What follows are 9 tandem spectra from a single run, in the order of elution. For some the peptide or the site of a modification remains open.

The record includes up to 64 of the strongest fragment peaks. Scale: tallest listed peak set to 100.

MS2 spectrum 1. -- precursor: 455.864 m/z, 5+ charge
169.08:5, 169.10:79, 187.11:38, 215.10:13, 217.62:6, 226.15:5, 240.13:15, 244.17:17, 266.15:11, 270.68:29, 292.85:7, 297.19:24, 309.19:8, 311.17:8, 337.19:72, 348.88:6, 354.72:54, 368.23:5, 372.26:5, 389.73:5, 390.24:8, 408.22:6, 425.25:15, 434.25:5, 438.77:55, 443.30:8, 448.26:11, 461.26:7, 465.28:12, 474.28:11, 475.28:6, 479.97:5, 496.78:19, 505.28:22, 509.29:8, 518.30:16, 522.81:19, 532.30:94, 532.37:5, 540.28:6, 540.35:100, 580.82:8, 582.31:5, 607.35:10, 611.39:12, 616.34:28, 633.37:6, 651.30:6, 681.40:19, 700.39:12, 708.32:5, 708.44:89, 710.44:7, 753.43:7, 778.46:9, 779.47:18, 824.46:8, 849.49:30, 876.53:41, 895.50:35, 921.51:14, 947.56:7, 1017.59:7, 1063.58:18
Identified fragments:
244.17 → y(2)
372.26 → y(3)
443.30 → y(4)
540.35 → y(5)
270.68 → y(5) 2+
611.39 → y(6)
708.44 → y(7)
354.72 → y(7) 2+
779.47 → y(8)
390.24 → y(8) 2+
876.53 → y(9)
438.77 → y(9) 2+
292.85 → y(9) 3+
947.56 → y(10)
474.28 → y(10) 2+
522.81 → y(11) 2+
348.88 → y(11) 3+
215.10 → b(2)
753.43 → b(6)
824.46 → b(7)
895.50 → b(8)
448.26 → b(8) 2+
496.78 → b(9) 2+
1063.58 → b(10)
532.30 → b(10) 2+
580.82 → b(11) 2+
616.34 → b(12) 2+
700.39 → b(14) 2+
226.15 → y(2)-H2O
187.11 → a(2)
169.10 → internal-PA
240.13 → internal-PAA
266.15 → internal-PAP
297.19 → internal-KPA
311.17 → internal-PAAA
337.19 → internal-APAP
368.23 → internal-KPAA
408.22 → internal-PAAAP
465.28 → internal-PAPAK
505.28 → internal-PAPAPA
Rank 1: DVK[GG]KPAAAPAPAPAPAPAPAKPK
Probability: 0.65
Other candidates: DVKK[GG]PAAAPAPAPAPAPAPAKPK 0.30

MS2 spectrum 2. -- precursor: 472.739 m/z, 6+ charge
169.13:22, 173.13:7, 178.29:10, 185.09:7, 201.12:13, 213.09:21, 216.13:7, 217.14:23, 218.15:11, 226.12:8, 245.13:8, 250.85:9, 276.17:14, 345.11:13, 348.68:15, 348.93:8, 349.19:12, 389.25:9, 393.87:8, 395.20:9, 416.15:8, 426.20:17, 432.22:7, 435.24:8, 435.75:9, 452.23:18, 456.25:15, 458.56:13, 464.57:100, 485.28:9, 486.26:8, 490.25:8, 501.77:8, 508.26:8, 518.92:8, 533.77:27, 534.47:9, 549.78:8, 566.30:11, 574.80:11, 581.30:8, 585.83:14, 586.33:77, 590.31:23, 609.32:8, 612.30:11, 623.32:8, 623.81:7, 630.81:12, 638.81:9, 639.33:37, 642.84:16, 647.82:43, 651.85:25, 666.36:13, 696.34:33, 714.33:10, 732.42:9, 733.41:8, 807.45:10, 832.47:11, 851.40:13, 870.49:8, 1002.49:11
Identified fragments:
218.15 → y(2)
349.19 → y(3)
714.33 → y(6)
851.40 → y(7)
426.20 → y(7) 2+
490.25 → y(8) 2+
533.77 → y(9) 2+
590.31 → y(10) 2+
393.87 → y(10) 3+
647.82 → y(11) 2+
432.22 → y(11) 3+
696.34 → y(12) 2+
464.57 → y(12) 3+
518.92 → y(13) 3+
276.17 → b(2)
389.25 → b(3)
666.36 → b(5)
639.33 → b(10) 2+
201.12 → y(2)-NH3
581.30 → y(10)-H2O 2+
638.81 → y(11)-H2O 2+
485.28 → b(4)-H2O
486.26 → b(4)-NH3
501.77 → b(8)-NH3 2+
566.30 → b(9)-NH3 2+
630.81 → b(10)-NH3 2+
185.09 → internal-PD-CO
213.09 → internal-PD
216.13 → internal-SK
226.12 → internal-PQ
Rank 1: FKLNYKPQEEYPDLSKHNNHMAK
Probability: 0.99

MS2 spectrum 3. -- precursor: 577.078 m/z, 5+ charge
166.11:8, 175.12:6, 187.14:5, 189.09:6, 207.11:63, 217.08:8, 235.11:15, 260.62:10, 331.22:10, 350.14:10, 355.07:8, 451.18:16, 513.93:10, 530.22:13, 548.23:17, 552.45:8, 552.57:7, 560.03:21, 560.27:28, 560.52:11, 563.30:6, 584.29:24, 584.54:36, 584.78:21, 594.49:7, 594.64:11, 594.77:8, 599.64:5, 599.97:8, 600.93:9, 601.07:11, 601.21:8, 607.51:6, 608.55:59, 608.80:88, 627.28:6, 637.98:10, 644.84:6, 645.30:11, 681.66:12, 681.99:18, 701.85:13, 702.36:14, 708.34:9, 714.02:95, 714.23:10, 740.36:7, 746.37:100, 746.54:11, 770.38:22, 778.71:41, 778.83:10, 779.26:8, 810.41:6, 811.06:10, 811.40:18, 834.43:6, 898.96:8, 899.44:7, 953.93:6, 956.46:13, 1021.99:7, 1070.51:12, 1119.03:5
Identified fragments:
175.12 → y(1)
331.22 → y(2)
166.11 → y(2) 2+
563.30 → y(9) 2+
644.84 → y(10) 2+
701.85 → y(11) 2+
770.38 → y(12) 2+
513.93 → y(12) 3+
834.43 → y(13) 2+
898.96 → y(14) 2+
599.64 → y(14) 3+
956.46 → y(15) 2+
637.98 → y(15) 3+
1021.99 → y(16) 2+
681.66 → y(16) 3+
1070.51 → y(17) 2+
714.02 → y(17) 3+
1119.03 → y(18) 2+
746.37 → y(18) 3+
778.71 → y(19) 3+
811.06 → y(20) 3+
235.11 → b(2)
350.14 → b(3)
451.18 → b(4)
548.23 → b(5)
645.30 → b(6)
530.22 → b(5)-H2O
627.28 → b(6)-H2O
207.11 → a(2)
189.09 → internal-TS
217.08 → internal-DT
599.97 → y(14) 3+ isotope
681.99 → y(16) 3+ isotope
702.36 → y(11) 2+ isotope
811.40 → y(20) 3+ isotope
Rank 1: SFDTPPPPMDEKHNYYTSISKDRR
Probability: 0.99

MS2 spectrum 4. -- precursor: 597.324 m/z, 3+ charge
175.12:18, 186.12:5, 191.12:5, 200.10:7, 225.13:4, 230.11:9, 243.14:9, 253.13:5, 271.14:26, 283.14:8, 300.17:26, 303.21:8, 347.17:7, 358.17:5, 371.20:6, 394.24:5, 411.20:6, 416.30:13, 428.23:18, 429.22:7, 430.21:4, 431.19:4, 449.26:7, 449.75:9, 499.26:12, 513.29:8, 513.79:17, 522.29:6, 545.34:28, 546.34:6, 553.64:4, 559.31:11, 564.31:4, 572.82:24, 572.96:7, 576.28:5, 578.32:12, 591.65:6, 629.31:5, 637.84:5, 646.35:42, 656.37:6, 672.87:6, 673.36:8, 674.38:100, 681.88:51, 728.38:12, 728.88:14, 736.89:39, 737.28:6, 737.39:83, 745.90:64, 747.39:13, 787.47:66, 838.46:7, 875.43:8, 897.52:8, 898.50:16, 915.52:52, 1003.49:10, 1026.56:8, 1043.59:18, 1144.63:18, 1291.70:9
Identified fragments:
175.12 → y(1)
303.21 → y(2)
416.30 → y(3)
545.34 → y(4)
674.38 → y(5)
787.47 → y(6)
394.24 → y(6) 2+
915.52 → y(7)
1043.59 → y(8)
522.29 → y(8) 2+
1144.63 → y(9)
572.82 → y(9) 2+
1291.70 → y(10)
646.35 → y(10) 2+
681.88 → y(11) 2+
745.90 → y(12) 2+
578.32 → y(13) 3+
300.17 → b(2)
428.23 → b(3)
499.26 → b(4)
747.39 → b(6)
875.43 → b(7)
1003.49 → b(8)
656.37 → y(5)-H2O
897.52 → y(7)-H2O
898.50 → y(7)-NH3
449.26 → y(7)-H2O 2+
449.75 → y(7)-NH3 2+
1026.56 → y(8)-NH3
513.29 → y(8)-H2O 2+
513.79 → y(8)-NH3 2+
564.31 → y(9)-NH3 2+
637.84 → y(10)-NH3 2+
672.87 → y(11)-H2O 2+
673.36 → y(11)-NH3 2+
736.89 → y(12)-H2O 2+
737.39 → y(12)-NH3 2+
283.14 → b(2)-NH3
411.20 → b(3)-NH3
629.31 → b(5)-NH3
429.22 → b(7)-H2O 2+
591.65 → precursor-NH3 3+
200.10 → internal-QA
230.11 → internal-TQ
347.17 → internal-QAF
358.17 → internal-TQQ
371.20 → internal-K[GG]Q
Rank 1: GK[GG]QAFTQQIEELKR
Probability: 0.99

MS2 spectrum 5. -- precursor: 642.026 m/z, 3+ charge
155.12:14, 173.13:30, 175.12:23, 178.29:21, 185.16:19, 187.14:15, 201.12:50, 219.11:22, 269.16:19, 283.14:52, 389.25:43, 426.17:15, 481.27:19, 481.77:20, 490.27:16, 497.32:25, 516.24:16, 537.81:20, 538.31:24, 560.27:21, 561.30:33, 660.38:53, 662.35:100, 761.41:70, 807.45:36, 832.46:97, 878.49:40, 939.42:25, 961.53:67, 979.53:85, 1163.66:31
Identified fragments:
389.25 → y(2)
561.30 → y(4)
662.35 → y(5)
761.41 → y(6)
832.46 → y(7)
497.32 → b(4)
660.38 → b(5)
807.45 → b(6)
878.49 → b(7)
979.53 → b(8)
490.27 → b(8) 2+
1163.66 → b(10)
961.53 → b(8)-H2O
481.27 → b(8)-H2O 2+
537.81 → b(9)-H2O 2+
538.31 → b(9)-NH3 2+
173.13 → internal-VT-CO
201.12 → internal-VT
219.11 → internal-FA
516.24 → internal-TGDK[GG]
481.77 → b(8)-H2O 2+ isotope
Rank 1: RVIQYFATIAVTGDK[GG]K
Probability: 0.95

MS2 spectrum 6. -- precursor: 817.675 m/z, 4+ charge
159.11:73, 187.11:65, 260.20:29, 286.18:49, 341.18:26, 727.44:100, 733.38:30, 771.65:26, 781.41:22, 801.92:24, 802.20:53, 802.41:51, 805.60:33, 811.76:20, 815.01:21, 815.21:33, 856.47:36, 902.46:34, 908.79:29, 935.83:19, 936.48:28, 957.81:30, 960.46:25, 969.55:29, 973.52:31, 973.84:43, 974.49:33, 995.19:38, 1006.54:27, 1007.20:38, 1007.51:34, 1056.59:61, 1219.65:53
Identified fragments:
260.20 → y(2)
727.44 → y(7)
856.47 → y(8)
969.55 → y(9)
1056.59 → y(10)
1219.65 → y(11)
902.46 → y(16) 2+
187.11 → b(2)
286.18 → b(3)
781.41 → b(15) 2+
159.11 → a(2)
341.18 → internal-PDK
Rank 1: SVVLM[Oxidation]SHLGRPDGVPM[Oxidation]PDKYSLEPVAAELK
Probability: 0.90

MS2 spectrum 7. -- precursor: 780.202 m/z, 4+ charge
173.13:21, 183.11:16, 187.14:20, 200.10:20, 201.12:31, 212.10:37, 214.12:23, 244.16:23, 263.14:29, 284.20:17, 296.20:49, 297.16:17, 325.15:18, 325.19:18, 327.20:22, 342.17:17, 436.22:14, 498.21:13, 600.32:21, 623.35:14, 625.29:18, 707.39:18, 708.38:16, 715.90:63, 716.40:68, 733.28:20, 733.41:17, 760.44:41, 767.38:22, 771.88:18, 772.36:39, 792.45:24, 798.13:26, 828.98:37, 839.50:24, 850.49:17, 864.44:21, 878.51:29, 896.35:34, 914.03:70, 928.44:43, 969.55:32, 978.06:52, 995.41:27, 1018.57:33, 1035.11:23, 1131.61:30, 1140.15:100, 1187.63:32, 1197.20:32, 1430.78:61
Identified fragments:
244.16 → y(2)
733.41 → y(6)
1430.78 → y(11)
715.90 → y(11) 2+
828.98 → y(13) 2+
878.51 → y(14) 2+
914.03 → y(15) 2+
978.06 → y(16) 2+
1140.15 → y(19) 2+
760.44 → y(19) 3+
798.13 → y(20) 3+
201.12 → b(2)
839.50 → b(9)
716.40 → y(6)-NH3
1187.63 → y(9)-H2O
707.39 → y(11)-NH3 2+
969.55 → y(16)-NH3 2+
183.11 → b(2)-H2O
296.20 → b(3)-H2O
173.13 → a(2)
200.10 → internal-AQ
212.10 → internal-PN
214.12 → internal-GGV
284.20 → internal-AVL
327.20 → internal-GGVL
342.17 → internal-QGGV
623.35 → internal-PNIQAV
Rank 1: VTIAQGGVLPNIQAVLLPKK[GG]TESHHKPK
Probability: 0.35
Other candidates: VTIAQGGVLPNIQAVLLPK[GG]KTESHHKPK 0.30; VTIAQGGVLPNIQAVLLPKKTESHHK[GG]PK 0.20

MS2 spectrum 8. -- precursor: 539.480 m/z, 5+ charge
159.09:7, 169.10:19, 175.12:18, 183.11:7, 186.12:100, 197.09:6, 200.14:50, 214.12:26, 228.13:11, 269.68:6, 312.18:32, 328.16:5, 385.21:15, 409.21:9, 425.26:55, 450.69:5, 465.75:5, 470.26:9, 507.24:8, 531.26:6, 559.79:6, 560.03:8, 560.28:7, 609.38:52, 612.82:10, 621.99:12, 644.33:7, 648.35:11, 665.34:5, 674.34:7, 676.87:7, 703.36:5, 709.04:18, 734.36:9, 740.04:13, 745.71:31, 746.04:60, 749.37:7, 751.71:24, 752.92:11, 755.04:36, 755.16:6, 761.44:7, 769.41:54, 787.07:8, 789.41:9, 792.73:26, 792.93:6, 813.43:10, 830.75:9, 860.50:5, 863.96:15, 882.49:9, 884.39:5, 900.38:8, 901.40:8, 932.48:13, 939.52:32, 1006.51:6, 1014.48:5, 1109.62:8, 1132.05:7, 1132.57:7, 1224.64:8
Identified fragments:
175.12 → y(1)
312.18 → y(2)
425.26 → y(3)
269.68 → y(4) 2+
609.38 → y(5)
769.41 → y(6)
385.21 → y(6) 2+
882.49 → y(7)
939.52 → y(8)
470.26 → y(8) 2+
1109.62 → y(10)
1224.64 → y(11)
612.82 → y(11) 2+
676.87 → y(12) 2+
813.43 → y(14) 2+
863.96 → y(15) 2+
932.48 → y(16) 2+
621.99 → y(16) 3+
709.04 → y(18) 3+
751.71 → y(19) 3+
789.41 → y(20) 3+
214.12 → b(2)
328.16 → b(3)
197.09 → b(2)-NH3
665.34 → b(6)-H2O
186.12 → a(2)
200.14 → internal-NI-CO
228.13 → internal-NI
159.09 → imm(W)
Rank 1: NVNIQNFHTSWKDGLGLC[Carbamidomethyl]ALIHR
Probability: 0.99

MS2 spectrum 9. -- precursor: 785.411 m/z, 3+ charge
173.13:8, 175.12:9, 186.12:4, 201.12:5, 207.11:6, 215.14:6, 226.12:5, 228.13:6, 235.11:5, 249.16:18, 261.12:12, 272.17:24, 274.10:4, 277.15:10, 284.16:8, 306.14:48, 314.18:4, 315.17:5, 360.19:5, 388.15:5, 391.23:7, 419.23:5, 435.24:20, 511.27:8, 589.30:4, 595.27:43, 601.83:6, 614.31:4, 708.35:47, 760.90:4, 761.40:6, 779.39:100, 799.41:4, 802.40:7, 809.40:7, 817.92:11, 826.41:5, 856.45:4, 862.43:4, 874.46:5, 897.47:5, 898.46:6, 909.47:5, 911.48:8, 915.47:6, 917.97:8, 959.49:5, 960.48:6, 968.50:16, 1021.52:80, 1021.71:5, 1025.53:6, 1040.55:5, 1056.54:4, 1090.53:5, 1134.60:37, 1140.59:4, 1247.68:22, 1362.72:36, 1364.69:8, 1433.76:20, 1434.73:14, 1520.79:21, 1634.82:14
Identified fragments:
175.12 → y(1)
272.17 → y(2)
435.24 → y(3)
595.27 → y(4)
708.35 → y(5)
779.39 → y(6)
1021.52 → y(7)
511.27 → y(7) 2+
1134.60 → y(8)
1247.68 → y(9)
1362.72 → y(10)
1433.76 → y(11)
1520.79 → y(12)
760.90 → y(12) 2+
1634.82 → y(13)
817.92 → y(13) 2+
874.46 → y(14) 2+
917.97 → y(15) 2+
968.50 → y(16) 2+
306.14 → b(3)
419.23 → b(4)
809.40 → y(13)-NH3 2+
909.47 → y(15)-NH3 2+
959.49 → y(16)-H2O 2+
589.30 → b(6)-H2O
1090.53 → b(11)-NH3
391.23 → a(4)
173.13 → internal-SL-CO
201.12 → internal-SL
207.11 → internal-AY-CO
215.14 → internal-LT
228.13 → internal-LN
235.11 → internal-AY
249.16 → internal-YL-CO
261.12 → internal-YP
274.10 → internal-SAD
277.15 → internal-YL
314.18 → internal-K[GG]A
315.17 → internal-SLN
388.15 → internal-NSAD
Rank 1: AAYLTSLNSADLLK[GG]ALC[Carbamidomethyl]YPR
Probability: 0.99

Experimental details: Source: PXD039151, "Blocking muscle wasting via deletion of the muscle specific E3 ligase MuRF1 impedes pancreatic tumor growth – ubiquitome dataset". Sample from Mus musculus. Tibialis anterior muscles pooled per group (3-6 mice), proteins extracted and trypsin digested, diGly (K-ε-GG) peptides enriched with the PTMScan Ubiquitin Remnant Motif kit, LC-MS/MS on Orbitrap Fusion Lumos. Sample conditions: material: tibialis anterior muscle (pooled); extract: diGly (K-ε-GG) ubiquitin remnant peptide enrichment. The proteins were cleaved with trypsin. Spectra were acquired by HCD fragmentation; the instrument was Orbitrap Fusion Lumos.